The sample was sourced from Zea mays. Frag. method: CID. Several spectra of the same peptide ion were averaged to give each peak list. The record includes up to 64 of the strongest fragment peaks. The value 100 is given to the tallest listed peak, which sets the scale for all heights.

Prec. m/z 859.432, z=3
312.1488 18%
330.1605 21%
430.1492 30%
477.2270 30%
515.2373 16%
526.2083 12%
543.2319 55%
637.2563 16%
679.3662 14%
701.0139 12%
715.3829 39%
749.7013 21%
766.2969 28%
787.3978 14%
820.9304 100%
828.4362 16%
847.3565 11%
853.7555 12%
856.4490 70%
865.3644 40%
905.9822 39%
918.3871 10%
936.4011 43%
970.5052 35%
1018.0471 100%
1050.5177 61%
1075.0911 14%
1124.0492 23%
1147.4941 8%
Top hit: DTLFC[Carbamidomethyl]EVAPNPPPREELPEPLR
Match probability: 0.90
Other candidates: none
Elemental formula: C114H178N30O36S | Theoretical neutral mass: 2575.2741 Da | Bonds covered: 8 of 21 | Species: Zea mays
Peak annotations: {"715.3829": "y12²⁺", "820.9304": "y14²⁺", "856.4490": "y15²⁺", "905.9822": "y16²⁺", "970.5052": "y17²⁺", "1050.5177": "y18²⁺", "1124.0492": "y19²⁺", "749.7013": "y19³⁺", "787.3978": "y20³⁺", "330.1605": "b3", "477.2270": "b4", "637.2563": "b5", "766.2969": "b6", "865.3644": "b7", "936.4011": "b8", "1147.4941": "b10", "312.1488": "b3-H2O", "847.3565": "b7-H2O", "918.3871": "b8-H2O"}